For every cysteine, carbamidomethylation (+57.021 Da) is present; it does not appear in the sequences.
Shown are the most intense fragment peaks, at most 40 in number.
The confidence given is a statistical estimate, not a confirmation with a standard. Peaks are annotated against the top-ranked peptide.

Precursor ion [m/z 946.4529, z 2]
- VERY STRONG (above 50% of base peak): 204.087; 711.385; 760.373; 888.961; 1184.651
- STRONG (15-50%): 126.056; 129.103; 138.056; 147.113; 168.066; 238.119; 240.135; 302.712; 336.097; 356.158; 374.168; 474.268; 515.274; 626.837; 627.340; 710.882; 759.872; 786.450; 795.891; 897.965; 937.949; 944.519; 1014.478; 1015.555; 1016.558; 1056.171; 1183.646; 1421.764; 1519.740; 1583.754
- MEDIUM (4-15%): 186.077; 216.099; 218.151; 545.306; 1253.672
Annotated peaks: 129.103 is y1-H2O+, 147.113 is y1+, 216.099 is b2+, 218.151 is y2+, 240.135 is int(APA), 336.097 is int(PAS(ph)), 356.158 is b4-H2O+, 374.168 is b4+, 474.268 is y5+, 545.306 is y6+, 626.837 is y15-H3PO4++, 627.340 is y15-H3PO4++ M+1, 710.882 is y17-H3PO4++, 759.872 is y17++, 786.450 is y9+, 944.519 is y11+, 1015.555 is y12+, 1183.646 is y14+
Best candidate: QSSAPAS(ph)PAASAAGLAGQAAK
Certainty: 99%
Modifications: phosphorylation on S7
Calculated mass: 1890.8837 Da
Precursor mass error: +4.0 ppm
Share of listed intensity explained: 32%
Bond coverage: 10 of 20
Measured neutral mass: 1890.891 Da

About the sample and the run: The biological source of the sample is Homo sapiens. Sample conditions: material: brain tissue, perirhinal cortex; clinical group: Alzheimer's disease (Braak stage III-IV); extract: Fe(III)-IMAC phosphopeptide enrichment. For digestion, trypsin was used. How were the spectra acquired? On Q Exactive HF, using HCD.